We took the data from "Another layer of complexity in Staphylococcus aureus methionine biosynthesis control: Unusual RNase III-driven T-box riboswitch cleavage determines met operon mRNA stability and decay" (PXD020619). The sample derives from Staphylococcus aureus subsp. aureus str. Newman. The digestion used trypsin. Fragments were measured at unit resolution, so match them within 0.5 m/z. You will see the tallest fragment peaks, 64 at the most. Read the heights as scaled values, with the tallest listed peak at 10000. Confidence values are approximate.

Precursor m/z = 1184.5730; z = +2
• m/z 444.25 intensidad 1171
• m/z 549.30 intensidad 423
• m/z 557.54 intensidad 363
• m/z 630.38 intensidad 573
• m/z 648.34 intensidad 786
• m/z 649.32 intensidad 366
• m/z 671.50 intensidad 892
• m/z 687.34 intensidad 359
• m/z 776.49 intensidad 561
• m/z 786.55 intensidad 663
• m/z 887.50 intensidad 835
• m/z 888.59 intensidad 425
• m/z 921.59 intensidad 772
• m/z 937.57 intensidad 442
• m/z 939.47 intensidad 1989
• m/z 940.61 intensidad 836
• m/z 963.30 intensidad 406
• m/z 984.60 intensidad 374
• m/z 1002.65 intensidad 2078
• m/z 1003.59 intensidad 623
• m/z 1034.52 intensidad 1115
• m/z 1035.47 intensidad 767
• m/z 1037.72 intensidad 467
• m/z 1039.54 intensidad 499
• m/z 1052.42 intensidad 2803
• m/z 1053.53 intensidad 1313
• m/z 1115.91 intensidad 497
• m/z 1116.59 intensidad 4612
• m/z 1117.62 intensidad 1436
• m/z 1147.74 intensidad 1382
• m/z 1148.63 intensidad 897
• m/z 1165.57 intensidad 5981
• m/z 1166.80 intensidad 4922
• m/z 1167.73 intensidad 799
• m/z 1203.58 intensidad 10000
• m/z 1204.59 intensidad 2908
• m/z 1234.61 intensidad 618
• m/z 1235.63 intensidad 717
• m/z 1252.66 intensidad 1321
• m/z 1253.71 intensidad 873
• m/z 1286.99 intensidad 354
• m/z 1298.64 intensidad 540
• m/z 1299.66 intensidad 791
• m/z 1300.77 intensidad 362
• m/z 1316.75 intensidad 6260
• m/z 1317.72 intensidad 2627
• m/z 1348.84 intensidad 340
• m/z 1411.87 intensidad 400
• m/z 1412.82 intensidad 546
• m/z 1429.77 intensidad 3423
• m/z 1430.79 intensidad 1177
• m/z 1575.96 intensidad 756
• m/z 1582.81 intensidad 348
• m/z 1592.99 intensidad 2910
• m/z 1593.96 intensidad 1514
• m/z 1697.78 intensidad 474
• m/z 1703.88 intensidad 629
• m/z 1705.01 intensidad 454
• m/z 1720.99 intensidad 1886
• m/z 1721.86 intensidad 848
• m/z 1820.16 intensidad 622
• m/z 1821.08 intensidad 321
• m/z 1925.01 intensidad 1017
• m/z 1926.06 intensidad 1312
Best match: DASQFVQYLLSNDTDNLTTSK[Label:13C(6)15N(2)] (prob. 99%)
Elemental formula: C95[13C]6H158N24[15N]2O39
Mass error: -0.3 ppm
Share of listed intensity explained: 88%
Bonds covered: 13 of 20
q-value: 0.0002
Protein match: Aminomethyltransferase (gcvT, A6QH81)
Organism: Staphylococcus aureus
Precursor neutral mass: 2367.131 Da
Ion assignments: 1203.58 -> y_11; 1316.75 -> y_12; 1165.57 -> b_10; 1116.59 -> y_10; 1429.77 -> y_13; 1592.99 -> y_14; 1204.59 -> y_11+i; 1052.42 -> b_9; 1317.72 -> y_12+i; 1002.65 -> y_9; 939.47 -> b_8; 1720.99 -> y_15; 1593.96 -> y_14+i; 1117.62 -> y_10+i; 1147.74 -> b_10-H2O; 1252.66 -> b_11; 1053.53 -> b_9+i; 1926.06 -> b_17+i; 1430.79 -> y_13+i; 444.25 -> y_4; 1034.52 -> b_9-H2O; 1925.01 -> b_17; 671.50 -> y_6; 1253.71 -> b_11+i; 1721.86 -> y_15+i; 940.61 -> b_8+i; 887.50 -> y_8; 1299.66 -> y_12-NH3; 648.34 -> b_6; 921.59 -> b_8-H2O; 1575.96 -> y_14-NH3; 1235.63 -> b_11-NH3; 786.55 -> y_7; 1703.88 -> y_15-NH3; 1003.59 -> y_9+i; 1820.16 -> y_16; 1234.61 -> b_11-H2O; 630.38 -> b_6-H2O; 776.49 -> b_7; 1412.82 -> y_13-NH3; 1298.64 -> y_12-H2O; 1697.78 -> b_15; 1705.01 -> y_15-NH3+i; 888.59 -> y_8+i; 549.30 -> b_5; 1411.87 -> y_13-H2O; 649.32 -> b_6+i; 557.54 -> y_5; 1300.77 -> y_12-NH3+i; 1582.81 -> b_14; 1348.84 -> b_12-H2O; 1821.08 -> y_16+i